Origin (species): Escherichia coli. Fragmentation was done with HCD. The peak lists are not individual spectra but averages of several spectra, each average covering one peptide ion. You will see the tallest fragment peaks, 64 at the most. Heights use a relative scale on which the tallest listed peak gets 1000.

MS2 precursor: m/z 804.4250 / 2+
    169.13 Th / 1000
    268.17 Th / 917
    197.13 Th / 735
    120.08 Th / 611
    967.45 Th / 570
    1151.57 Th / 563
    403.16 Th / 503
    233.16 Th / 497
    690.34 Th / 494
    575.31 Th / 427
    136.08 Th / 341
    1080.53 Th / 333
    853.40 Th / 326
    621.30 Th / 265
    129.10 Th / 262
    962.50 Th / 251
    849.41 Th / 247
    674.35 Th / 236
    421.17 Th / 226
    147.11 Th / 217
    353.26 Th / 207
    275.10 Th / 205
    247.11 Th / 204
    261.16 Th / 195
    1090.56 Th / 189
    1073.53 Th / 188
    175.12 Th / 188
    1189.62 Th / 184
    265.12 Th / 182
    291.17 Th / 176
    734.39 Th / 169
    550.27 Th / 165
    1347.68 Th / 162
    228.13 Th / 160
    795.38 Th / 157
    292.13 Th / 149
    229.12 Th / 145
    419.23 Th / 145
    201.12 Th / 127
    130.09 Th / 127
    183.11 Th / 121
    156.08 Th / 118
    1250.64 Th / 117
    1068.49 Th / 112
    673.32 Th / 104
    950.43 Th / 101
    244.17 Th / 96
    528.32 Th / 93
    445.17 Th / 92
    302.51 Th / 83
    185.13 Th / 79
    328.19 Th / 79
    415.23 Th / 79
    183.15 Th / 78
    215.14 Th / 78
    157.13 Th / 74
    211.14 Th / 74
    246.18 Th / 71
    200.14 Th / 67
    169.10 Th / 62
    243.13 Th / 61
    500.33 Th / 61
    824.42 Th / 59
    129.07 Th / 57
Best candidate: FLPVAINYN(+0.98)GSNAVK (prob. 0.99)
Mods: deamidation on N9
Molecular formula: C74H114N18O22
Calculated mass: 1606.8355 Da
Protein match: Oxygen-dependent choline dehydrogenase (betA, P17444)
Organism: Escherichia coli
Explained peaks:
ion	m/z
imm. F	120.08
y1-H2O	129.10
y1-NH3	130.09
imm. Y	136.08
y1	147.11
internal AI-CO	157.13
internal PV-CO	169.13
internal LP-CO	183.15
internal AI	185.13
internal PV	197.13
internal IN-CO	200.14
internal LP	211.14
internal IN	228.13
a2	233.16
y2	246.18
b2	261.16
internal PVA	268.17
a5	500.33
b5	528.32
y6	575.31
y7-NH3	673.32
y13++	674.35
y7	690.34
y8	853.40
y9-NH3	950.43
y9	967.45
b10-NH3	1073.53
y10	1080.53
b10	1090.56
y11	1151.57
y12	1250.64
y13	1347.68